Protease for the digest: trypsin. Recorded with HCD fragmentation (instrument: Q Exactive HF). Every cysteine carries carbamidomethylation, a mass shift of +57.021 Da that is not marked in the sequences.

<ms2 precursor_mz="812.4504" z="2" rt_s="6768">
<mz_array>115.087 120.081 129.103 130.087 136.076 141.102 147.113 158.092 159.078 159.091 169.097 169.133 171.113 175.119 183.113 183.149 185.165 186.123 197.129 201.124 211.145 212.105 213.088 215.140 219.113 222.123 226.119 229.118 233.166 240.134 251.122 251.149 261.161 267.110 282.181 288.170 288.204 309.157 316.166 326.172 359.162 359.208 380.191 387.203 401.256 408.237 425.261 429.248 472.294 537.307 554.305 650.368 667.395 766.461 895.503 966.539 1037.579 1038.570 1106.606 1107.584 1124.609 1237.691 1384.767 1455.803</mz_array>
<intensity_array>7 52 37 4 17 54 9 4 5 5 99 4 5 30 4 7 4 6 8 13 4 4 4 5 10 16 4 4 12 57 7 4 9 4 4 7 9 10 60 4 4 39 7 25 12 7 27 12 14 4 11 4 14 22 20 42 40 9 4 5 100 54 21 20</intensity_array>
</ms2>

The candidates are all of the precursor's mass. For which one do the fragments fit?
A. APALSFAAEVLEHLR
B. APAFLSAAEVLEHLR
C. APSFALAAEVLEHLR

Answer: B, APAFLSAAEVLEHLR. How many b and y ions does each candidate match? 13 for A, 16 for B and 11 for C.

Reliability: almost certain
Peak labels:
| m/z | ion |
|---|---|
| 120.081 | F immonium |
| 141.102 | a2 |
| 158.092 | y1-17 |
| 159.078 | internal-SA |
| 169.097 | b2 |
| 175.119 | y1 |
| 183.113 | internal-LS-18 |
| 201.124 | internal-LS |
| 219.113 | internal-AF |
| 222.123 | b3-18 |
| 229.118 | internal-EV |
| 233.166 | internal-FL-28 |
| 240.134 | b3 |
| 251.149 | internal-HL |
| 261.161 | internal-FL |
| 267.110 | internal-EH |
| 288.204 | y2 |
| 316.166 | internal-PAF |
| 359.208 | a4 |
| 380.191 | internal-LEH |
| 387.203 | b4 |
| 408.237 | y3-17 |
| 425.261 | y3 |
| 429.248 | internal-PAFL |
| 554.305 | y4 |
| 650.368 | y5-17 |
| 667.395 | y5 |
| 766.461 | y6 |
| 895.503 | y7 |
| 966.539 | y8 |
| 1037.579 | y9 |
| 1106.606 | y10-18 |
| 1107.584 | y10-17 |
| 1124.609 | y10 |
| 1237.691 | y11 |
| 1384.767 | y12 |
| 1455.803 | y13 |